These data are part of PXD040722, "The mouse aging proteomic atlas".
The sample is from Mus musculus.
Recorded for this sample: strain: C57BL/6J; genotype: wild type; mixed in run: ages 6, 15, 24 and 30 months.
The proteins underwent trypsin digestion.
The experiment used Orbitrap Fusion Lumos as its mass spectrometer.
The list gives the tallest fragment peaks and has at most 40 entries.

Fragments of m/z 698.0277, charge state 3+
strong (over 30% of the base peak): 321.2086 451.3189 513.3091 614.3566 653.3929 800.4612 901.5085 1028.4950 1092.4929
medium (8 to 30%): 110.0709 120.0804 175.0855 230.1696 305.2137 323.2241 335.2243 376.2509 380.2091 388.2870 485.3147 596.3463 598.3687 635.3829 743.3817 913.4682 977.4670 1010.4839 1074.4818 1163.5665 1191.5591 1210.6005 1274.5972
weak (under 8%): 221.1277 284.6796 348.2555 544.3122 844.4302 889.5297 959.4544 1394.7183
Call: (tmtpro)-AHTM(ox)TDDVTFW(ox)K(tmtpro), 90%
Modified residues: a TMTpro tag on the N-terminus, oxidation on M4, oxidation on W11 and a TMTpro tag on K12
Monoisotopic mass: 2091.0592 Da
Intensity explained: 75%
Observed mass: 2091.061 Da
Order not shown by the fragments: M4-D6
Peak assignments: 1092.4929 [b7], 451.3189 [y1], 653.3929 [y2], 1028.4950 [b7-CH4SO], 513.3091 [b2], 901.5085 [y4], 800.4612 [y3], 614.3566 [b3], 977.4670 [b6], 596.3463 [b3-H2O], 1274.5972 [b9-H2O], 376.2509 [b1], 635.3829 [y2-H2O], 1074.4818 [b7-H2O], 305.2137 [intact tag], 913.4682 [b6-CH4SO], 743.3817 [b4-H2O], 1163.5665 [a8], 485.3147 [a2], 110.0709 [immonium H], 1191.5591 [b8], 120.0804 [immonium F], 844.4302 [b5-H2O], 959.4544 [b6-H2O], 348.2555 [a1]